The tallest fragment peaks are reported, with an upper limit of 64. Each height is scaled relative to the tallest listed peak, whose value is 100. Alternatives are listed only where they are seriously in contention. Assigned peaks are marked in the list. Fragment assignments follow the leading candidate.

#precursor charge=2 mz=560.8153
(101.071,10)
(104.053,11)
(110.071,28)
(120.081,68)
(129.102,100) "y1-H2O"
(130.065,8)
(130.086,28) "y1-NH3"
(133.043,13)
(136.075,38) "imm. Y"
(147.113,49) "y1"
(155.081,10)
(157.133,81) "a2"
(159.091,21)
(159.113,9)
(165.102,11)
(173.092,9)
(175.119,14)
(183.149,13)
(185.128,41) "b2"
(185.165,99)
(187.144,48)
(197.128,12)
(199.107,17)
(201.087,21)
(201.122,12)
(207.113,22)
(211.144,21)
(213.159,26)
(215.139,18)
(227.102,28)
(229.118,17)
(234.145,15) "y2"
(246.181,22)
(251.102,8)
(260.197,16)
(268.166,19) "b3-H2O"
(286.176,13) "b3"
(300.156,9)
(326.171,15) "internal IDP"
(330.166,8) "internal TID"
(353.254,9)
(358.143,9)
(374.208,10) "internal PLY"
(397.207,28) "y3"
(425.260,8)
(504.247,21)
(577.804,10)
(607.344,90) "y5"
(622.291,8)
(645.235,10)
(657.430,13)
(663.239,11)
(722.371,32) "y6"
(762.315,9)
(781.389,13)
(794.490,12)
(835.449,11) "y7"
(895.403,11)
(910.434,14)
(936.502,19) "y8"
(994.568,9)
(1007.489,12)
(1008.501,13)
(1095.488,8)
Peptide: ALTIDPLYSK 99%
Elemental formula: C52H85N11O16 | Intensity explained: 42% | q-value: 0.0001 | Protein: SGTA homodimerisation domain-containing protein (DPMN_081210, A0A9D3Y5L1) | Position in protein: 154-163 | Measured neutral mass: 1119.616 Da

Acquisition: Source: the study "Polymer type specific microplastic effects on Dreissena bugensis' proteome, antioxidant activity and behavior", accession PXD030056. Source species: Dreissena rostriformis bugensis. Sample conditions: material: digestive gland. Cleavage enzyme: trypsin. Measurements were performed with Q Exactive HF-X as the instrument.